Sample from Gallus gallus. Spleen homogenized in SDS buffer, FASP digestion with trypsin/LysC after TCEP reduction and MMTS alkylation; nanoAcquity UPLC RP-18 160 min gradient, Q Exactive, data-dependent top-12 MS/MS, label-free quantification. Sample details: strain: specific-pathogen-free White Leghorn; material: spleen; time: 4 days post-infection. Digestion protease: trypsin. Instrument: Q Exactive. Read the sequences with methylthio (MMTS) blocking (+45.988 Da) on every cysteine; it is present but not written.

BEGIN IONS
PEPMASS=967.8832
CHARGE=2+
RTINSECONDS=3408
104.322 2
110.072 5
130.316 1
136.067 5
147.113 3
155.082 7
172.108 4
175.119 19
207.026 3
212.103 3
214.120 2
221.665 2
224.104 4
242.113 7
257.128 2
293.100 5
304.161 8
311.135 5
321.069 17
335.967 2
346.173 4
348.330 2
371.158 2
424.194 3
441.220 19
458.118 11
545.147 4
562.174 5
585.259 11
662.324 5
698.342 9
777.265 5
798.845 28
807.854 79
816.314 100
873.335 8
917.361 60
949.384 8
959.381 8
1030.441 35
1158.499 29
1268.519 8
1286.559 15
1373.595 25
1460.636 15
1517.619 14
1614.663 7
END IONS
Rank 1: CGNPGSSQQLTPCEHER, 99%
Mods: only the fixed ones
Chemical formula: C74H119N25O28S4
Error: -1.1 ppm
Bonds covered: 12 of 16
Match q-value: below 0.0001
Observed mass: 1933.752 Da
Stretches of unproven order: C1-G2, P4-G5, P12-E14
Annotation: imm. H at 110.072; internal PG at 155.082; y1 at 175.119; b2 at 207.026; internal NP at 212.103; internal PGS-H2O at 224.104; internal PGS at 242.113; y2 at 304.161; b3 at 321.069; y3-NH3 at 424.194; y3 at 441.220; b5-NH3 at 458.118; b6-NH3 at 545.147; b6 at 562.174; internal PGSSQQ at 585.259; b8 at 777.265; y14-H2O²⁺ at 798.845; y14²⁺ at 807.854; y6 at 816.314; y7 at 917.361; y8 at 1030.441; y9 at 1158.499; y10 at 1286.559; y11 at 1373.595; y12 at 1460.636